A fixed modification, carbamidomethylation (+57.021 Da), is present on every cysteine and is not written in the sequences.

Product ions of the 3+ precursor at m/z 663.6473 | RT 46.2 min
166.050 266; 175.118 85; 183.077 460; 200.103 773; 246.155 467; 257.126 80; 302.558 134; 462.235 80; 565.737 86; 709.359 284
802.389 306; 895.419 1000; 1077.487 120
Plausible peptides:
  AQGEADALRSQAEAESEAR 90%
Modified residues: none | Theoretical neutral mass: 1987.9195 Da | Matched intensity: 88% | Bonds covered: 8 of 18 | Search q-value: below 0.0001
Matched peaks: 175.118 [y1], 246.155 [y2], 462.235 [y4], 1077.487 [y10], 709.359 [y13(2+)], 802.389 [y15(2+)], 895.419 [y17(2+)], 200.103 [b2], 257.126 [b3], 183.077 [b2-NH3]

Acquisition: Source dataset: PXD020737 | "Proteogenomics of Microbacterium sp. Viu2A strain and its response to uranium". Sample: Microbacterium sp. Recorded for this sample: strain: Viu2A. Digest: trypsin. The mass spectrometer was Q Exactive HF.